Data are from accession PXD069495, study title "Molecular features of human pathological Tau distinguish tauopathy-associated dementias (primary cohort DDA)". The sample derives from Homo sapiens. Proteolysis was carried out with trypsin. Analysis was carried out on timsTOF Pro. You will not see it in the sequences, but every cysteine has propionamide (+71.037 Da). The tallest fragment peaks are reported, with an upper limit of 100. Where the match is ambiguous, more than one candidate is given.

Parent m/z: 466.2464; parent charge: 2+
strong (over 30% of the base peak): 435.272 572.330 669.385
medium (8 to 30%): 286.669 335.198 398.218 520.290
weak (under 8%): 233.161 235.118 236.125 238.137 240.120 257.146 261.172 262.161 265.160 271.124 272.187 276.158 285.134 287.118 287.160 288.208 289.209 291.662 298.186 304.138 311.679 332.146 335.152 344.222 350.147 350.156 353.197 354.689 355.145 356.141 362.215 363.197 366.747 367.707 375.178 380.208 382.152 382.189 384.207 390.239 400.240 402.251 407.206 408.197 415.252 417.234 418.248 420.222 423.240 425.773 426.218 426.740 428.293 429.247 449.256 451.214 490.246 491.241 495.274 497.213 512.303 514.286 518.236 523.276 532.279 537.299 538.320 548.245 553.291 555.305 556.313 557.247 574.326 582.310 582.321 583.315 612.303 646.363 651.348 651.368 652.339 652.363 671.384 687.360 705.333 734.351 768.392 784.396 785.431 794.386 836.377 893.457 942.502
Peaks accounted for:
y2: 288.208
y3: 435.272
y4: 572.330
y4++: 286.669
y5: 669.385
y5++: 335.198
y6: 784.396
b4: 497.213
y3-NH3: 418.248
y4-NH3: 555.305
y5-NH3: 652.363
int. PH: 235.118
int. HF: 285.134
int. DPH: 350.147
int. PHF: 382.189
int. HFL: 398.218
int. PHFL: 495.274
ID: FDPHFLR
ID confidence: confident, 98%
Lower-ranked matches: -
Formula: C45H62N12O10
Monoisotopic mass: 930.4712 Da
Intensity explained: 61%
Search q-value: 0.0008
From protein: Myelin-oligodendrocyte glycoprotein (MOG, Q16653)
Protein positions: 197-203
Protein's organism: Homo sapiens
Termini: one end was not made by the enzyme
Residues whose order the peaks leave open: L6-R7